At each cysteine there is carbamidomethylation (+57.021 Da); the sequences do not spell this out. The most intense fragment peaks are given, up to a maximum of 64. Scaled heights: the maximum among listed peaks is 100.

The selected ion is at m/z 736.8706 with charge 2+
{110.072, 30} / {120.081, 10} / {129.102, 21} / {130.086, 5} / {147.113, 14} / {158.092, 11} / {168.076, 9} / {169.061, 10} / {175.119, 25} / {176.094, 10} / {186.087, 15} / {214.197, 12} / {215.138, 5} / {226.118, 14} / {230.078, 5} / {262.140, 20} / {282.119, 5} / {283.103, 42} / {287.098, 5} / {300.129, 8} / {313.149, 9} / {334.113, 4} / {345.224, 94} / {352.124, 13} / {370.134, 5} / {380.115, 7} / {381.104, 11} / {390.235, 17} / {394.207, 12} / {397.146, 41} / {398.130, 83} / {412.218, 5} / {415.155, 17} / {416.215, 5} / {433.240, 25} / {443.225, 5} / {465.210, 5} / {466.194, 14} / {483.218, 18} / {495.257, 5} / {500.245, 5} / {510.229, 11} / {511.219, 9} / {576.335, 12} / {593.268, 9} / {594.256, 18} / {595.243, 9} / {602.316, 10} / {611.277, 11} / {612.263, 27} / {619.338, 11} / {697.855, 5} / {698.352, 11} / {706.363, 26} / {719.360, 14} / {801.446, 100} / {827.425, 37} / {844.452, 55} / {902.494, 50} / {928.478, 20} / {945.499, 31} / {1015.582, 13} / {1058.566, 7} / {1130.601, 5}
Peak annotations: 398.130 -> b4-NH3; 844.452 -> y7; 283.103 -> b3-NH3; 397.146 -> b4-H2O; 827.425 -> y7-NH3; 945.499 -> y8; 612.263 -> b6-NH3; 433.240 -> y3; 129.102 -> y1-H2O; 262.140 -> y2; 928.478 -> y8-NH3; 415.155 -> b4; 186.087 -> b2; 147.113 -> y1; 226.118 -> internal PQ; 619.338 -> y5; 510.229 -> b5-H2O; 158.092 -> a2; 611.277 -> b6-H2O; 602.316 -> y5-NH3; 169.061 -> b2-NH3; 168.076 -> b2-H2O; 511.219 -> b5-NH3; 313.149 -> internal PQS; 300.129 -> b3; 282.119 -> b3-H2O; 287.098 -> internal GND; 130.086 -> y1-NH3; 215.138 -> internal IT; 230.078 -> internal ND; 416.215 -> y3-NH3; 412.218 -> internal PQSV
ID: QGNDITPQSVK[Carbamyl]DK - high, 90%
Chemical formula: C60H101N19O24 | Monoisotopic mass: 1471.7267 Da | Error: -0.0 ppm | Share of listed intensity explained: 51% | Bond coverage: 9 of 12 | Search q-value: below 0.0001 | Protein match: Uncharacterized protein (DPMN_108715, A0A9D4K9F4) | Location: 647-659 | Organism: Dreissena polymorpha | Precursor neutral mass: 1471.727 Da

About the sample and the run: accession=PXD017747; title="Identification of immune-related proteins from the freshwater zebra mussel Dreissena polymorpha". The sample under study is from Dreissena polymorpha. Enzymatic digestion was performed using trypsin. Instrument used: Q Exactive HF.